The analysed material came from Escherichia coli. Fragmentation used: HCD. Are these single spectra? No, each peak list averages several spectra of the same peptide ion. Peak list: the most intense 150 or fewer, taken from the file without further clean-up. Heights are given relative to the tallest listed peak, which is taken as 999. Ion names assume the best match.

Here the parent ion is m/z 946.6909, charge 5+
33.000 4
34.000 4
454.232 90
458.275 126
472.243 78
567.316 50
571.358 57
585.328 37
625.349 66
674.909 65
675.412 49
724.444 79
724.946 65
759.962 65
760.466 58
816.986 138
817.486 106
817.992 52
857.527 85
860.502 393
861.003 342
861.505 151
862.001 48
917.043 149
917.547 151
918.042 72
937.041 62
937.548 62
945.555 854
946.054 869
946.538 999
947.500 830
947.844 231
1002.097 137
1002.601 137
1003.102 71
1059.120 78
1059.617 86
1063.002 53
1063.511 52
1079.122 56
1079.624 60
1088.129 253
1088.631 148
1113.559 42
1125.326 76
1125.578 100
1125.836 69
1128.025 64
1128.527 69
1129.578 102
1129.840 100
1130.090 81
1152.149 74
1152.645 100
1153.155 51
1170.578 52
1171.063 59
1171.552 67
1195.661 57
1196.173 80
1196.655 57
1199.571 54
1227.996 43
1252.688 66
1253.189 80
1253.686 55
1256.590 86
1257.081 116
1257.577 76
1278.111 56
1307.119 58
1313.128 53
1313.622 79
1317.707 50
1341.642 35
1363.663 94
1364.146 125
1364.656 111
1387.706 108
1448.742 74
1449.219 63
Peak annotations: 458.275 -> y4, 571.358 -> y5 +L, 857.527 -> y8 +ASK, 674.909 -> y12²⁺, 724.444 -> y13²⁺ +V, 759.962 -> y14²⁺ +A, 816.986 -> y15²⁺ +N, 860.502 -> y16²⁺ +S, 917.043 -> y17²⁺ +L, 1002.097 -> y19²⁺ +LG, 1059.120 -> y20²⁺ +N, 1152.149 -> y22²⁺ +EG, 1195.661 -> y23²⁺ +S, 1252.688 -> y24²⁺ +N, 1227.996 -> y34³⁺, 472.243 -> b5, 585.328 -> b6 +I, 1113.559 -> b21²⁺, 1170.578 -> b22²⁺ +N, 1307.119 -> b25²⁺ +SEG, 1364.146 -> b26²⁺ +N, 937.041 -> y18-NH3²⁺, 1079.122 -> y21-NH3²⁺, 454.232 -> b5-H2O, 567.316 -> b6-H2O, 675.412 -> y12²⁺ isotope, 724.946 -> y13²⁺ isotope, 760.466 -> y14²⁺ isotope, 817.486 -> y15²⁺ isotope, 817.992 -> y15²⁺ 2nd isotope, 861.003 -> y16²⁺ isotope, 861.505 -> y16²⁺ 2nd isotope, 862.001 -> y16²⁺ 3rd isotope, 917.547 -> y17²⁺ isotope, 918.042 -> y17²⁺ 2nd isotope, 937.548 -> y18-NH3²⁺ isotope, 1002.601 -> y19²⁺ isotope, 1003.102 -> y19²⁺ 2nd isotope, 1059.617 -> y20²⁺ isotope, 1079.624 -> y21-NH3²⁺ isotope, 1152.645 -> y22²⁺ isotope, 1153.155 -> y22²⁺ 2nd isotope, 1171.063 -> b22²⁺ isotope, 1171.552 -> b22²⁺ 2nd isotope, 1196.173 -> y23²⁺ isotope, 1196.655 -> y23²⁺ 2nd isotope, 1253.189 -> y24²⁺ isotope, 1253.686 -> y24²⁺ 2nd isotope, 1364.656 -> b26²⁺ isotope
Proposed peptides:
- TIAGEIGSSTMPHKVN[Deamidated]PIDFENSEGNLGLSNAVLQHLASKLPVSR (confidence 0.40)
- TIAGEIGSSTMPHKVNPIDFENSEGN[Deamidated]LGLSNAVLQHLASKLPVSR (confidence 0.25)
- TIAGEIGSSTMPHKVNPIDFEN[Deamidated]SEGNLGLSNAVLQHLASKLPVSR (confidence 0.20)
The doubt is over which residue is modified.
From protein: Adenylosuccinate lyase (purB, P0AB89) | Location: 288-332